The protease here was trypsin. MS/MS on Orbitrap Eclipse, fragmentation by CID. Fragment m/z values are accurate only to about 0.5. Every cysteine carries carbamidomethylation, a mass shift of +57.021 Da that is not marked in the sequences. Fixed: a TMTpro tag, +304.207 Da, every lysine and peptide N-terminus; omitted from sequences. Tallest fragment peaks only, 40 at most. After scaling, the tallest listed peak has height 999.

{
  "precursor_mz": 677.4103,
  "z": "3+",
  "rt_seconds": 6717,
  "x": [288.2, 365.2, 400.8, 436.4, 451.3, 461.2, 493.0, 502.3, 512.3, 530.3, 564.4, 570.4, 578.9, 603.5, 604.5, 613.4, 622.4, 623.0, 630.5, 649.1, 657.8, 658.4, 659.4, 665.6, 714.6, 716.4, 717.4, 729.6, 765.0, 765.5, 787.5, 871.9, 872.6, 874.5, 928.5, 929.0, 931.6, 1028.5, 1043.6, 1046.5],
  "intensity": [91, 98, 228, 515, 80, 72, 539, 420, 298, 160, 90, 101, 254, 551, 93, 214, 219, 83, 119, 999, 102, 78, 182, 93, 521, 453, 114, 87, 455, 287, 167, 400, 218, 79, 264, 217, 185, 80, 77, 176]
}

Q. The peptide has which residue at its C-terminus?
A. Arginine, R.

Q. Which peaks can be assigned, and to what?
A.
288.2  y2
400.8  b5++
436.4  b6++
493.0  b7++
502.3  y4
578.9  b9++
603.5  y5
604.5  y5 iso1
622.4  b10++
630.5  b3
649.1  b11-H2O++
657.8  b11++
714.6  b12++
716.4  y6
717.4  y6 iso1
729.6  b4
765.0  b13++
787.5  y7
871.9  b15++
874.5  y8
928.5  b16++
931.6  y9
1028.5  y10-H2O
1046.5  y10

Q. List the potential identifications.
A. LLVVAAIDGSALTDVLR - 0.99

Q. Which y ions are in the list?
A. y2, y4, y5, y6, y7, y8, y9 and y10.